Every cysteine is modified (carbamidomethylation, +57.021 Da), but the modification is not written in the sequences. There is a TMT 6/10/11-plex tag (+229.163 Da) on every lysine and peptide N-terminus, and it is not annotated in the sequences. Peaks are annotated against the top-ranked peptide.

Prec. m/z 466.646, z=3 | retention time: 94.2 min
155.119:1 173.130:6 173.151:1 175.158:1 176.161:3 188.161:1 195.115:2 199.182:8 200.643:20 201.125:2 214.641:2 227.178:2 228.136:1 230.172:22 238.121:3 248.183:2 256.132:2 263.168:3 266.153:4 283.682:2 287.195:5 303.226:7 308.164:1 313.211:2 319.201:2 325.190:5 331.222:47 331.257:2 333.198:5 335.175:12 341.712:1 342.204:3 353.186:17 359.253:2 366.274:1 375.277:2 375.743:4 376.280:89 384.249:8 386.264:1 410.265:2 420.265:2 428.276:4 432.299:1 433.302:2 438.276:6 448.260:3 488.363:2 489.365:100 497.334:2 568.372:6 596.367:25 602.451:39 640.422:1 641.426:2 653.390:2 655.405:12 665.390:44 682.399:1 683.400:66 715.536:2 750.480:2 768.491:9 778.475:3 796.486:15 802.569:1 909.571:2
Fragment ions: 376.280 = y1 +K; 489.365 = y2 +L; 602.451 = y3 +L; 715.536 = y4 +I; 802.569 = y5 +S; 331.222 = b1 +T; 428.276 = b2 +P; 596.367 = b4 +PA; 683.400 = b5 +S; 796.486 = b6 +I; 909.571 = b7 +L; 359.253 = y1-NH3; 410.265 = b2-H2O; 665.390 = b5-H2O; 778.475 = b6-H2O; 303.226 = a1; 497.334 = a3; 568.372 = a4; 655.405 = a5; 768.491 = a6; 173.130 = internal SI-CO; 195.115 = internal PP; 199.182 = internal IL-CO; 201.125 = internal SI; 227.178 = internal IL; 238.121 = internal PAS-H2O; 256.132 = internal PAS; 266.153 = internal PPA; 353.186 = internal PPAS; 230.172 = whole tag
Rank 1: TPPASILLK
Match confidence: almost certain, 99%
Elemental formula: C60[13C]8H118N12[15N]2O16 | Intensity explained: 83% | Bond coverage: 7 of 8 | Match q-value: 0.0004 | Protein: Large ribosomal subunit protein uL11 (rplK, B8G1V0) | Position in protein: 72-80 | Taxon: Desulfitobacterium hafniense | Residues whose order the peaks leave open: P3-A4

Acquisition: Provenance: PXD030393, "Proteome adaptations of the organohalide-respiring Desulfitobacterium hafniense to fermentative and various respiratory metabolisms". Sample species: Desulfitobacterium hafniense DCB-2. Experimental condition: strain: DCB-2; material: cells; extract: OFF-Gel peptide fraction; fraction: 12. The peptides result from digestion with trypsin. Fragmentation by HCD; spectra measured on Orbitrap Fusion Lumos.